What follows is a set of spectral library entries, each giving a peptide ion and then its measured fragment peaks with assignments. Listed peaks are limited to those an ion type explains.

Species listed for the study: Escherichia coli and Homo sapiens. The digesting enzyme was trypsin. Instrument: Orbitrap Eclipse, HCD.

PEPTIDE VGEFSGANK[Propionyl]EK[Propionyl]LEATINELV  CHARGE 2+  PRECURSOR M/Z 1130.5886
    120.081=169 = immonium F
    157.097=175 = b2
    216.097=316 = int. SGA
    231.170=205 = y2
    286.139=358 = b3
    296.160=117 = int. LEA-H2O
    314.171=364 = int. LEA
    329.182=167 = int. TIN
    339.166=161 = int. INE-H2O
    357.177=999 = int. INE
    400.218=115 = int. ATIN
    409.245=112 = int. EK[Propionyl]L-H2O
    415.219=113 = int. LEAT
    427.256=151 = int. EK[Propionyl]L
    428.215=157 = int. NK[Propionyl]E
    433.208=156 = b4
    458.224=296 = int. TINE
    498.291=268 = int. K[Propionyl]EK[Propionyl]
    630.320=149 = b11++
    648.297=146 = b7
    762.341=130 = b8
    828.912=104 = b15-NH3++
    929.442=181 = b9-NH3
    946.461=295 = b9
    1015.503=169 = b18++
    1057.492=150 = b10-H2O
    1075.506=296 = b10
    1241.615=121 = b11-H2O
    1259.629=427 = b11
    1354.707=114 = b12-H2O
    1355.677=112 = b12-NH3
    1372.710=314 = b12
    1484.717=111 = b13-NH3
    1501.746=157 = b13
    1502.760=173 = b13 M+1
    1655.819=117 = b15-H2O
    1656.835=129 = b15-H2O M+1
Confidence: 85%